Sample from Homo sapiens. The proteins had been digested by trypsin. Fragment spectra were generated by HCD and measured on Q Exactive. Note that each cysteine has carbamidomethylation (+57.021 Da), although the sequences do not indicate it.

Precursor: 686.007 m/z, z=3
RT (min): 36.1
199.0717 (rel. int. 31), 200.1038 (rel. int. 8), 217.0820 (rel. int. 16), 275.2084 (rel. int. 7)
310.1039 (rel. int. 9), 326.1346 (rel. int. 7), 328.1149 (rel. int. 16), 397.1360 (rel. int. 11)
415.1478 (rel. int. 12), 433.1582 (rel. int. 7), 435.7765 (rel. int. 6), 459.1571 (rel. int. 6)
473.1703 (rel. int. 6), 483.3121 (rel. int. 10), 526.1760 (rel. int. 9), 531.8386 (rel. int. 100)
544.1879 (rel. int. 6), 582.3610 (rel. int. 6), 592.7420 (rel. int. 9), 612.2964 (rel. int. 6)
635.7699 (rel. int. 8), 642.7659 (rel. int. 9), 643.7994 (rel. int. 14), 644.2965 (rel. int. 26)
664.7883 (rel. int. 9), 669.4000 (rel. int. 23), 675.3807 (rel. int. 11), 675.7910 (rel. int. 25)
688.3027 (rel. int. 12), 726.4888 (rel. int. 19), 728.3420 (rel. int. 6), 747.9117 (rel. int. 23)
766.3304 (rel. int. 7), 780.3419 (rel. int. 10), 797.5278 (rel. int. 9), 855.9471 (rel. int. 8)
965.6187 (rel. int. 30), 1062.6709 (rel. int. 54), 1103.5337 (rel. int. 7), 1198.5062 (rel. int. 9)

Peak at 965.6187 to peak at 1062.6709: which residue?
The match is proline (P): gap 97.0522, residue mass 97.0528.

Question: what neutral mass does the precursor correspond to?
Multiplying (m/z − 1.00728) by 3 gives a neutral mass of 2054.999 Da.

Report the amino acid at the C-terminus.
Lysine, K.

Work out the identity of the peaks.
{"b2-H2O": 199.0717, "b2": 217.0820, "y2": 275.2084, "b3-H2O": 328.1149, "b4-H2O": 415.1478, "b4": 433.1582, "y9++": 483.3121, "y10++": 531.8386, "b5-H2O": 544.1879, "y11++": 582.3610, "y6": 726.4888, "y14++": 747.9117, "y7": 797.5278, "y16++": 855.9471, "y9": 965.6187, "y10": 1062.6709}

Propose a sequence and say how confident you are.
1. ESESESDETPPAAPQLIKK (prob. 99%)

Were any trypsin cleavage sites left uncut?
No cut occurred after K18, so the count is 1.

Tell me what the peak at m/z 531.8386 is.
m/z 531.8386 is assigned as y10++, that is, the last 10 residues (PPAAPQLIKK), charge 2+.

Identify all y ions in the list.
y2, y6, y7, y9, y10, y11, y14 and y16.

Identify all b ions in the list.
b2 and b4.